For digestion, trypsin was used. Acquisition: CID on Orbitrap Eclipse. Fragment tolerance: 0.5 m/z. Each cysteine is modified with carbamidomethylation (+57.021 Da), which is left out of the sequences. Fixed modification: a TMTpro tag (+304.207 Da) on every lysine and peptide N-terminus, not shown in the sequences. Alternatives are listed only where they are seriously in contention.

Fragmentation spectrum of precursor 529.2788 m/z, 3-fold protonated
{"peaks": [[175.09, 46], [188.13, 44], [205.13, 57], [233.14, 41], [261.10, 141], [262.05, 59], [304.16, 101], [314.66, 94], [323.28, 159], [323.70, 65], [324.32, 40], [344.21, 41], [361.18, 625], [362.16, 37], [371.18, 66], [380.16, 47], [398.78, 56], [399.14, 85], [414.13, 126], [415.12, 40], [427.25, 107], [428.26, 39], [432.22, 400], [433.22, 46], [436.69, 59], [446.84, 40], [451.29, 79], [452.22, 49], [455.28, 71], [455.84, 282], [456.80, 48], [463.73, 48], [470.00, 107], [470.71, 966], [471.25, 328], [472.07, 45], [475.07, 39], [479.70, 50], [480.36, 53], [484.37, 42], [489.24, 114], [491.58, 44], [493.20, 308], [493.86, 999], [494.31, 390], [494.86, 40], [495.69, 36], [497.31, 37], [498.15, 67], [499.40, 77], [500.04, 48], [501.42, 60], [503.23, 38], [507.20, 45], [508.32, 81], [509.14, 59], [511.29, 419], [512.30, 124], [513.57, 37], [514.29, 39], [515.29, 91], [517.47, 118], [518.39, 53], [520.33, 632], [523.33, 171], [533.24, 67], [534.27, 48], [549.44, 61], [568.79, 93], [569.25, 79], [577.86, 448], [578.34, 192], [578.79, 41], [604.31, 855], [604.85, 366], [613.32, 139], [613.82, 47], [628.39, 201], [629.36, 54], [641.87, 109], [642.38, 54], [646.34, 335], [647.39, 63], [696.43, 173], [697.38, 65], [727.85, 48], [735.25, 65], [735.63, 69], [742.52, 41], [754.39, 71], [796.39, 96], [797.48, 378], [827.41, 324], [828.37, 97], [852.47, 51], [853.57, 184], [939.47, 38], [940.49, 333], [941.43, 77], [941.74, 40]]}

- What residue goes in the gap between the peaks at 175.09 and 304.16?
  The observed gap, 129.07, agrees with the residue mass of glutamate (E), 129.04.

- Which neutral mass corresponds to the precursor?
  Neutral mass = 3 × (m/z − 1.00728) = 1584.815 Da.

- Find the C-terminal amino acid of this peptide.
  R (arginine).

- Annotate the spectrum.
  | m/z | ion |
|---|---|
| 175.09 | y1 |
| 304.16 | y2 |
| 361.18 | y3 |
| 432.22 | y4 |
| 533.24 | y5 |
| 646.34 | y6 |
| 323.70 | y6²⁺ |
| 503.23 | y9²⁺ |
| 696.43 | b3 |
| 827.41 | b4 |
| 940.49 | b5 |
| 470.71 | b5²⁺ |
| 577.86 | b7²⁺ |
| 613.32 | b8²⁺ |
| 641.87 | b9²⁺ |
| 344.21 | y3-NH3 |
| 515.29 | y5-H2O |
| 628.39 | y6-H2O |
| 314.66 | y6-H2O²⁺ |
| 604.31 | b8-H2O²⁺ |
| 414.13 | y4-H2O or b4²⁺ |
| 523.33 | parent-H2O³⁺ |
| 362.16 | y3 iso1 |
| 433.22 | y4 iso1 |
| 647.39 | y6 iso1 |
| 828.37 | b4 iso1 |
| 941.43 | b5 iso1 |

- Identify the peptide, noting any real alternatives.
    EFDMLLTAGER [99%]